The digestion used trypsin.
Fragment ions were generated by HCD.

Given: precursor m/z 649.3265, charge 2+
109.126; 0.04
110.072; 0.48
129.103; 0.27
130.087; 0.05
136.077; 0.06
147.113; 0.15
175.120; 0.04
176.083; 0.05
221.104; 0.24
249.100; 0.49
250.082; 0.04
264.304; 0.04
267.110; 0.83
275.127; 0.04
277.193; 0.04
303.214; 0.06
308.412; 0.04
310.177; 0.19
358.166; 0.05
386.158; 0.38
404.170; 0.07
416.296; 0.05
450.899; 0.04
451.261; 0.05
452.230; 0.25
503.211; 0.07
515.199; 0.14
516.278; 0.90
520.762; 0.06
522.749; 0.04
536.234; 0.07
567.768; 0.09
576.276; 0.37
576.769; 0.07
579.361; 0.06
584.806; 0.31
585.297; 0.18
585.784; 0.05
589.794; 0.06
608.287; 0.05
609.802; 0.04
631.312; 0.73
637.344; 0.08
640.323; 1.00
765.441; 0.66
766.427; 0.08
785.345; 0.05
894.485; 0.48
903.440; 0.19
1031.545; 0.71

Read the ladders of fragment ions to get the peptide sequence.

The precursor has m/z 649.3265 and charge 2+, which gives a neutral mass of 1296.638 Da.

From the C-terminus, the y series, with water plus one proton (19.018) as its origin:
y1 147.113: +128.095 = K
y2 303.214: +156.101 = R
y3 416.296: +113.082 = L/I
y4 579.361: +163.065 = Y
y5 765.441: +186.080 = W
y6 894.485: +129.044 = E
y7 1031.545: +137.060 = H
How far from the last y ion to MH+? 266.10 = a mass that would fit E + H

The b ladder begins at 1.007 (a proton) and is read from the N-terminus:
b2 267.110: +266.103 = a mass that would fit E + H
b3 404.170: +137.060 = H

These singly charged ions give only part of the sequence: [266.103 Da]HEWYLRK. Any L could be I.

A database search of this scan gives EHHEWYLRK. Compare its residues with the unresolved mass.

266.103 = EH (calculated 266.102)
Calculated mass 1296.636 Da; observed 1296.638 Da.

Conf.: 99%
Assignments:
- immonium H, 110.072
- y1-H2O, 129.103
- y1-NH3, 130.087
- immonium Y, 136.077
- y1, 147.113
- b2-H2O, 249.100
- b2, 267.110
- int. HH, 275.127
- y2, 303.214
- b3-H2O, 386.158
- b3, 404.170
- y3, 416.296
- b4-H2O, 515.199
- y7++, 516.278
- b8-NH3++, 567.768
- b8++, 576.276
- y4, 579.361
- y8++, 584.806
- parent-H2O++, 640.323
- y5, 765.441
- y6, 894.485
- y7, 1031.545